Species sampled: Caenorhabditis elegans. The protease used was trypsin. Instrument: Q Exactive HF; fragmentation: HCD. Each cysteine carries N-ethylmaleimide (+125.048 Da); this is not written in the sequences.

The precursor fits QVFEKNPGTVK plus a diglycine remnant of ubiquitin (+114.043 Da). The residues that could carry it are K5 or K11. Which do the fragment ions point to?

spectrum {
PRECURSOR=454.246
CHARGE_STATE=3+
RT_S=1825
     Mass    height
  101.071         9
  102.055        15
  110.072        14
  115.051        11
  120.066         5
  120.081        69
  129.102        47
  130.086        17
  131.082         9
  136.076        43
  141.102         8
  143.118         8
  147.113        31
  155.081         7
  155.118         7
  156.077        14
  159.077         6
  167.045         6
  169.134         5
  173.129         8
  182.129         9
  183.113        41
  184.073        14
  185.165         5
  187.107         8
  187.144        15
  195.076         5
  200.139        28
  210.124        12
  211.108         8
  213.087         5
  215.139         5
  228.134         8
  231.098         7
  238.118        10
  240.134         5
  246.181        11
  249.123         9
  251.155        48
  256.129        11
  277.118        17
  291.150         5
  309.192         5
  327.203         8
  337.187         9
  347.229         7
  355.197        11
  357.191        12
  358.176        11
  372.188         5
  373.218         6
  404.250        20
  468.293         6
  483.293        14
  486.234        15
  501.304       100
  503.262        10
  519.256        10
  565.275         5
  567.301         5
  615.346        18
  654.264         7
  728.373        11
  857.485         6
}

The position is K5, as in QVFEK(+114.04)NPGTVK. y1 at 147.113, y5^2+ at 251.155 and y5 at 501.304 can be explained by K5 but not by K11.

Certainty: near certain, 99%
Fragment annotation: 101.071 -> a1, 102.055 -> imm. E, 120.081 -> imm. F, 129.102 -> y1-H2O, 130.086 -> y1-NH3, 131.082 -> internal GT-CO, 147.113 -> y1, 155.081 -> internal PG, 159.077 -> internal GT, 200.139 -> a2, 210.124 -> b2-H2O, 211.108 -> b2-NH3, 228.134 -> b2, 238.118 -> internal PGT-H2O, 246.181 -> y2, 249.123 -> internal FE-CO, 251.155 -> y5^2+, 256.129 -> internal PGT, 277.118 -> internal FE, 347.229 -> y3, 355.197 -> internal PGTV, 357.191 -> b3-H2O, 358.176 -> b3-NH3, 372.188 -> internal EK(+114.04), 404.250 -> y4, 483.293 -> y5-H2O, 486.234 -> b4-H2O, 501.304 -> y5, 519.256 -> internal FEK(+114.04), 567.301 -> y9^2+, 615.346 -> y6, 728.373 -> b5-H2O, 857.485 -> y7